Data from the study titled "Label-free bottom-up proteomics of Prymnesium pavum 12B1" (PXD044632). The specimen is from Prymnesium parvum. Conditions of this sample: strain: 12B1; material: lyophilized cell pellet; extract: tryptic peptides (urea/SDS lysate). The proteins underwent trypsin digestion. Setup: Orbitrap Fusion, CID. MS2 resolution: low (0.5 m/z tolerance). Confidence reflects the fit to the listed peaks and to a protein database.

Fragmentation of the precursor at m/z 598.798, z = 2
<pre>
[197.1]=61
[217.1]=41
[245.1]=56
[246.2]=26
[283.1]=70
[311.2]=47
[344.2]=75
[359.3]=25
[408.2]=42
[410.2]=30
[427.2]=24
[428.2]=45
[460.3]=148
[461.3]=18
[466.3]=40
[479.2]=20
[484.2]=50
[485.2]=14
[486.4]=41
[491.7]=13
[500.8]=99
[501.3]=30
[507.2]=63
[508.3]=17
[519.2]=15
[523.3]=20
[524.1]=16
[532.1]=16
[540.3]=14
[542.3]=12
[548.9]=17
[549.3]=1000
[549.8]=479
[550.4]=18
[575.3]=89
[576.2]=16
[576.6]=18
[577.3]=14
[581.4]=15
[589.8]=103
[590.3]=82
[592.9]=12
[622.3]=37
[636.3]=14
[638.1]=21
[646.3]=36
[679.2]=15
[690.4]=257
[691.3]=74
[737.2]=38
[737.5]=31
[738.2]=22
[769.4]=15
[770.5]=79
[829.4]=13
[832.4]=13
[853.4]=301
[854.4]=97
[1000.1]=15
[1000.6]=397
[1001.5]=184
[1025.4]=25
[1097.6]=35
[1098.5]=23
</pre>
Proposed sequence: VPFYDDTIAR (very strong, 99%)
Molecular formula: C55H81N13O17
Matched intensity: 67%
Cleavages seen: 8 of 9
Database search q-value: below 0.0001
Protein match: Uncharacterized protein (AB1Y20_009101, A0AB34K402)
Position in protein: 290-299
Organism: Prymnesium parvum
Precursor neutral mass: 1195.581 Da
Order not shown by the fragments: A9-R10
Peak identities: 549.3 is y_9(2+); 1000.6 is y_8; 853.4 is y_7; 690.4 is y_6; 1001.5 is y_8 13C; 460.3 is y_4; 589.8 is precursor-H2O(2+); 500.8 is y_8(2+); 854.4 is y_7 13C; 575.3 is y_5; 344.2 is b_3; 691.3 is y_6 13C; 507.2 is b_4; 197.1 is b_2; 737.2 is b_6; 622.3 is b_5; 1097.6 is y_9; 246.2 is y_2; 359.3 is y_3; 427.2 is y_7(2+); 1098.5 is y_9 13C; 461.3 is y_4 13C; 508.3 is b_4 13C; 576.2 is y_5 13C